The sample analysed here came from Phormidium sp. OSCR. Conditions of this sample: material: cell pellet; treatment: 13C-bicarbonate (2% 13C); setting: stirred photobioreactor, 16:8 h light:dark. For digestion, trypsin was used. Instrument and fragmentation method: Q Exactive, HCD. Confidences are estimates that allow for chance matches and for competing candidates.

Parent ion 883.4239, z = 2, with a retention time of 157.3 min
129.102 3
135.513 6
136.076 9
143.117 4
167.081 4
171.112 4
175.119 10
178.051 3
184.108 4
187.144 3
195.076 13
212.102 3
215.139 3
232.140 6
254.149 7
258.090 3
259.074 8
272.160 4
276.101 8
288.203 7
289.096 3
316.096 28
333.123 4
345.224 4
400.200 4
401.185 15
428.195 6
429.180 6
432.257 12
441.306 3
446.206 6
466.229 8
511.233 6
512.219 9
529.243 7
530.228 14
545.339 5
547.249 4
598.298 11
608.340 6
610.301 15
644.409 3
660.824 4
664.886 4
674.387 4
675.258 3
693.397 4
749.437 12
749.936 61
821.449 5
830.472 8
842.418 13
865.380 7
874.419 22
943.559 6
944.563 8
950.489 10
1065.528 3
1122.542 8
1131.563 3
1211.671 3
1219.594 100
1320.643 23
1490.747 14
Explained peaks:
* 175.12 = y1
* 232.14 = y2
* 345.22 = y3
* 432.26 = y4
* 545.34 = y5
* 674.39 = y6
* 821.45 = y7
* 950.49 = y8
* 1065.53 = y9
* 1122.54 = y10
* 1219.59 = y11
* 610.30 = y11++
* 1320.64 = y12
* 660.82 = y12++
* 1490.75 = y14
* 276.10 = b2
* 333.12 = b3
* 446.21 = b4
* 547.25 = b5
* 212.10 = b2-CH4SO
* 258.09 = b2-H2O
* 259.07 = b2-NH3
* 316.10 = b3-NH3
* 428.20 = b4-H2O
* 429.18 = b4-NH3
* 529.24 = b5-H2O
* 530.23 = b5-NH3
* 874.42 = precursor-H2O++
* 143.12 = int GL-CO
* 171.11 = int GL
* 187.14 = int LT-CO
* 215.14 = int LT
* 254.15 = int GLT-H2O
* 272.16 = int GLT
* 675.26 = int PGDEFE
Possible identities:
1. QM[+15.9949]GLTPGDEFEISLGR - 99%
Modifications: oxidation on M2 | Formula: C75H120N20O27S | Share of listed intensity explained: 60% | Backbone bonds with an ion: 14 of 15 | Precursor neutral mass: 1764.833 Da